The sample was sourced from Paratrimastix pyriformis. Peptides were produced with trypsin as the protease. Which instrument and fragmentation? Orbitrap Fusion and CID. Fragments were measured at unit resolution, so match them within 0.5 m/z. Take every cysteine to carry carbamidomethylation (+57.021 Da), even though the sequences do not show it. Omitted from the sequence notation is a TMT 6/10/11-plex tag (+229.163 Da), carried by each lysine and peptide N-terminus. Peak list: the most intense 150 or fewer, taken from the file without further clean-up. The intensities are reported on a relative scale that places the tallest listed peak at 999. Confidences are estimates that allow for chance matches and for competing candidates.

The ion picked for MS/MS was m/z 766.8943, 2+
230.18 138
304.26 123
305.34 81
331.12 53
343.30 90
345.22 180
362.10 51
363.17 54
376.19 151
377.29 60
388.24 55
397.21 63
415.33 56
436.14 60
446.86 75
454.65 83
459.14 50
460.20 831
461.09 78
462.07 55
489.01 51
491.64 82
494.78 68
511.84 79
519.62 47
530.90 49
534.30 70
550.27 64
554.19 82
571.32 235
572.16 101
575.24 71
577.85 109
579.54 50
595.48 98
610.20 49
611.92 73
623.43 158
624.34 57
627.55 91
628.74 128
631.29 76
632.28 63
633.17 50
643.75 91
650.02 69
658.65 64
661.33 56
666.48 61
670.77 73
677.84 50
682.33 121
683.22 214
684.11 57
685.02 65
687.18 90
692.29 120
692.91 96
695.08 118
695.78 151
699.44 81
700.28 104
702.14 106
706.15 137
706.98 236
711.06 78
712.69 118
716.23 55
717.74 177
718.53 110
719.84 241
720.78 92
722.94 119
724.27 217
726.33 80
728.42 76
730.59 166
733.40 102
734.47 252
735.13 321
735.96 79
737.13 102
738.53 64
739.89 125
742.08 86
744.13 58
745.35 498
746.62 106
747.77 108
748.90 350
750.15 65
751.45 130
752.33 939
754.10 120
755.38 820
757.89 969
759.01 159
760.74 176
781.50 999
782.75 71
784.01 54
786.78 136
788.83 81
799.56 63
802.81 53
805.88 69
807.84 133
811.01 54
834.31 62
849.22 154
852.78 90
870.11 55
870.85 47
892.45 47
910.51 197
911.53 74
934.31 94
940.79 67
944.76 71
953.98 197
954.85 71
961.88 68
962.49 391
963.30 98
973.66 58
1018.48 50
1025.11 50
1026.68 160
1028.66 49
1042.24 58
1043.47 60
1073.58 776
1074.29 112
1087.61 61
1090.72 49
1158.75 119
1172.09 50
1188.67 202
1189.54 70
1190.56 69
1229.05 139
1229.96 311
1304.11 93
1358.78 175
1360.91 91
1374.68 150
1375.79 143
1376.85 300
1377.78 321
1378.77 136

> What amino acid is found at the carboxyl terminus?
Arginine, written R.

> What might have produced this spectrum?
1. DDYEPIPVAER [almost certain]

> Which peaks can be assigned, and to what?
304.26 is y2; 345.22 is b1; 460.20 is b2; 461.09 is b2+i; 571.32 is y5; 572.16 is y5+i; 623.43 is b3; 624.34 is b3+i; 666.48 is y6-18; 724.27 is a4; 752.33 is b4; 757.89 is precursor-18(2+); 781.50 is y7; 892.45 is y8-18; 910.51 is y8; 911.53 is y8+i; 962.49 is b6; 963.30 is b6+i; 1073.58 is y9; 1158.75 is b8; 1188.67 is y10; 1189.54 is y10+i; 1358.78 is b10

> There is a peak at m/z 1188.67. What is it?
m/z 1188.67 = y10; the last 10 residues (DYEPIPVAER), charge 1+.

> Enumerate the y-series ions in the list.
y2, y5, y7, y8, y9 and y10.

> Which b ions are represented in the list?
b1, b2, b3, b4, b6, b8 and b10.